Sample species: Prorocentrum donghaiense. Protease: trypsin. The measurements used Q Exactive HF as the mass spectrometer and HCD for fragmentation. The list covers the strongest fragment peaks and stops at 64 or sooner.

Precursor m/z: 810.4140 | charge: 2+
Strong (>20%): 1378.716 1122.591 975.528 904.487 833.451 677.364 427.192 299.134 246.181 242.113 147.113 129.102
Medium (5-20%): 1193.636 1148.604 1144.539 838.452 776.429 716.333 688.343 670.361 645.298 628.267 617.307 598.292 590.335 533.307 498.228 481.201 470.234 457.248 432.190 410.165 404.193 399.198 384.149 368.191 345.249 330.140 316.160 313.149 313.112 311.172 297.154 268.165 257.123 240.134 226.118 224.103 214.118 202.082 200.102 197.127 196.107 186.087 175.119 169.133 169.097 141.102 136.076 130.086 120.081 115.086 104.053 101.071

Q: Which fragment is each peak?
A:
904.487	y10
833.451	y9
129.102	y1-H2O
147.113	y1
677.364	y7
246.181	y2
257.123	GQA internal
130.086	y1-NH3
226.118	b2
104.053	immonium M
590.335	y6
120.081	immonium F
101.071	immonium Q
202.082	SGG internal
345.249	y3
776.429	y8
1144.539	b13
716.333	b7
404.193	GQAF internal
688.343	a7
533.307	y5

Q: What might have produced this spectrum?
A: PQGQAFSAGVSGGMVVK
Est. probability: 0.99